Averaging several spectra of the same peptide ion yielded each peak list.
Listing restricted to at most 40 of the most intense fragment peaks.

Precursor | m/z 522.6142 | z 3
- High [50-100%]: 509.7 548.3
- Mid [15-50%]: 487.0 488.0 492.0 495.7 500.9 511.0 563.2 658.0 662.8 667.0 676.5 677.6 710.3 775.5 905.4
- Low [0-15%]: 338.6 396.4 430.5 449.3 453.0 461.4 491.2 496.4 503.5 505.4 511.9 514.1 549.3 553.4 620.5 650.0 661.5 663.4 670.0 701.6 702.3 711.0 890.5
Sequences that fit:
- HTPINIDNISQVSK: very high, 99%
PTMs: none | Calculated mass: 1564.8209 Da | Intensity explained: 60% | Bond coverage: 9 of 13 | Protein: Probable gamma-glutamyl phosphate reductase (pro1, Q9UT44) | Protein positions: 437-450
Peak labels:
  396.4 b7(2+)
  449.3 b4
  461.4 y4
  500.9 b9-H2O(2+)
  509.7 b9(2+)
  548.3 y5
  549.3 y5+i
  553.4 b10(2+)
  563.2 b5
  658.0 b12-H2O(2+)
  661.5 y6
  667.0 b12(2+)
  676.5 b6
  701.6 b13-H2O(2+)
  710.3 b13(2+)
  775.5 y7
  890.5 y8
  905.4 b8

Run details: The sample analysed here came from Schizosaccharomyces pombe. Method used for fragmentation: CID. Fragment tolerance: 0.5 m/z.